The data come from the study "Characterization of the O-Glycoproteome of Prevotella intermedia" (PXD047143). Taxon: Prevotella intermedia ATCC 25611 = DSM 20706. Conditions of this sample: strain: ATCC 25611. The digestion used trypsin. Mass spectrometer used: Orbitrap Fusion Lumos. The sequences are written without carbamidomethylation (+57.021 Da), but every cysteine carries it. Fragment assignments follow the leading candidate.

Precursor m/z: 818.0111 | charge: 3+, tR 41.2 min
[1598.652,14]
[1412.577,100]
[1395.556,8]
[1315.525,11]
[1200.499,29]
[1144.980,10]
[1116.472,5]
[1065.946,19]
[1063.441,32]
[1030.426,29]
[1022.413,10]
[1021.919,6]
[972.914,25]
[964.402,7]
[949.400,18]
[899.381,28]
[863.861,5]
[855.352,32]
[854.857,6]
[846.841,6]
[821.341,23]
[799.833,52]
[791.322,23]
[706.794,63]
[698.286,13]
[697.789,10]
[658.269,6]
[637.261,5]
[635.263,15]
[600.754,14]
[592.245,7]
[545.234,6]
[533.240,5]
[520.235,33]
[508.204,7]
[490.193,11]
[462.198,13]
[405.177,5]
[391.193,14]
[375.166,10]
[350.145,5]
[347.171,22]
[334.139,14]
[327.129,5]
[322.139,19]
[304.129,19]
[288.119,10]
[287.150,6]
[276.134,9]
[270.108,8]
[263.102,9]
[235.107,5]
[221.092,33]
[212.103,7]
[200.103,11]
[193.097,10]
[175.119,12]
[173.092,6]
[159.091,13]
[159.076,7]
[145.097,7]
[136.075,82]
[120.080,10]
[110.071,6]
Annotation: 1412.577 y11+, 136.075 Y immonium, 706.794 y11++, 799.833 y12++, 520.235 y4+, 221.092 b2+, 855.352 y13-NH3++, 1063.441 y8+, 1030.426 y16++, 1200.499 y9+, 899.381 y14++, 972.914 y15++, 821.341 y6+, 791.322 y12-NH3++, 347.171 internal FAQ, 322.139 b3+, 304.129 b3-H2O+, 1065.946 y17++, 949.400 y7+, 635.263 y5+, 1598.652 y12+, 334.139 internal ADF, 600.754 y9++, 391.193 y3+, 159.091 W immonium, 698.286 y11-NH3++, 462.198 internal DFAQ, 175.119 y1+, 1315.525 y10+, 200.103 internal AQ, 490.193 b5-H2O+, 193.097 a2+, 120.080 F immonium, 697.789 y11-H2O++, 288.119 internal TAD, 1144.980 y19++, 375.166 b4-H2O+, 1022.413 b17-H2O++, 263.102 internal DF, 1395.556 y11-NH3+, 270.108 internal TAD-H2O, 145.097 internal TA-CO, 159.076 internal GT, 964.402 y15-NH3++, 508.204 b5+, 592.245 y9-NH3++, 1021.919 y16-NH3++, 854.857 y13-H2O++, 110.071 H immonium, 173.092 internal TA, 658.269 y10++, 1116.472 y18++, 235.107 internal DF-CO, 637.261 b6-H2O+, 350.145 internal PDH, 863.861 y13++, 405.177 internal ADFA
Candidate: YGTADFAQWPDHNQWDESER (99%)
Cleavages seen: 18 of 19; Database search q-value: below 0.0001; Observed mass: 2451.011 Da; Order taken from the database: S18-E19